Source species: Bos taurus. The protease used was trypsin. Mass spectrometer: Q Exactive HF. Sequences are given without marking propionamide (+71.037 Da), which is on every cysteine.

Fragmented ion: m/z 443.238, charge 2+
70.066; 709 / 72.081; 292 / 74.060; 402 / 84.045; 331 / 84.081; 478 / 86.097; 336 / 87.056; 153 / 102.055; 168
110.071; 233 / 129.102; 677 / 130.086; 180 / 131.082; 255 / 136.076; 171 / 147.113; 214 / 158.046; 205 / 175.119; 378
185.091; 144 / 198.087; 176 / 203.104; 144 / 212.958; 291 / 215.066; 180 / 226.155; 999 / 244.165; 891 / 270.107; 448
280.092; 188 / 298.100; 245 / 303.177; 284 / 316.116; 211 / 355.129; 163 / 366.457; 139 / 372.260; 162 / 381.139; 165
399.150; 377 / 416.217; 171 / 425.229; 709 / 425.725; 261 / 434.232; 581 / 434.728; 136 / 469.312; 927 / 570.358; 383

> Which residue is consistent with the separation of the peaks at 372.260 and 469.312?
With a residue mass of 97.053, proline (P) matches the gap of 97.052.

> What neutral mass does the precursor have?
(m/z − 1.00728) × 2 = 884.461 Da.

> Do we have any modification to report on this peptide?
Yes, report formylation on the N-terminus.

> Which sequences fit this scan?
[Formyl]-EGTTPKPK
Est. probability: 0.85
Lower-ranked matches: none in contention

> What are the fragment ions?
70.066	immonium P
74.060	immonium T
84.045	immonium E-H2O
84.081	immonium K-NH3
102.055	immonium E
129.102	y1-H2O
130.086	y1-NH3
147.113	y1
158.046	b1
215.066	b2
226.155	y2-H2O
244.165	y2
298.100	b3-H2O
316.116	b3
372.260	y3
399.150	b4-H2O
434.232	p-H2O 2+
434.728	p-NH3 2+
469.312	y4
570.358	y5

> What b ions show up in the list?
b1, b2 and b3.

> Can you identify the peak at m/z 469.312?
The peak at m/z 469.312 is assigned to y4, which represents the last 4 residues (PKPK), charge 1+.

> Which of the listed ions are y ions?
y1, y2, y3, y4 and y5.